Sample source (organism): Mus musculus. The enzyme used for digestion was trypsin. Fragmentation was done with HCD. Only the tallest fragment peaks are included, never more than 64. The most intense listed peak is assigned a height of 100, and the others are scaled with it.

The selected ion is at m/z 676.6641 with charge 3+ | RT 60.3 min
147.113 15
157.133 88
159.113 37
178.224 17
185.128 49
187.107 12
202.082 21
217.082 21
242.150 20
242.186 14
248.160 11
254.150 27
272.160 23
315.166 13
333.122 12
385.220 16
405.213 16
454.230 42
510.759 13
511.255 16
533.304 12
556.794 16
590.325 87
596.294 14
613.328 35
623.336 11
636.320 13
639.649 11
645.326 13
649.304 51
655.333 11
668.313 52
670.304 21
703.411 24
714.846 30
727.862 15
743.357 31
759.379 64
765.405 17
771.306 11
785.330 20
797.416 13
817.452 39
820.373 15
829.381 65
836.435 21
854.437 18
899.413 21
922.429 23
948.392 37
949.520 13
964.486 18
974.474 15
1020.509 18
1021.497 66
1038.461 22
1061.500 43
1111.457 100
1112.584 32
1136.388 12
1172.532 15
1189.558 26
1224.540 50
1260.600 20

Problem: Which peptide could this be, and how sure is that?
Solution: AISVGN(deam)GPAAQSSQPNYHTK (0.98)

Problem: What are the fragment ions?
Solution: y1 at 147.113; a2 at 157.133; b2 at 185.128; y2 at 248.160; b3-H2O at 254.150; b3 at 272.160; y3 at 385.220; y13^2+ at 714.846; y14^2+ at 743.357; y6 at 759.379; y16-H2O^2+ at 820.373; y16^2+ at 829.381; y18^2+ at 922.429; y8 at 974.474; y9 at 1061.500; y10-NH3 at 1172.532; y10 at 1189.558; y11 at 1260.600

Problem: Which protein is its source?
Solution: Probable JmjC domain-containing histone demethylation protein 2C (Jmjd1c, Q69ZK6), residues 1341 to 1360.

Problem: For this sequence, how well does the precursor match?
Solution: The calculated m/z equals 676.6642; accordingly, the error equals -0.2 ppm.

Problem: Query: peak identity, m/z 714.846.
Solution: The signal at m/z 714.846 is annotated y13^2+: the last 13 residues (PAAQSSQPNYHTK), charge 2+.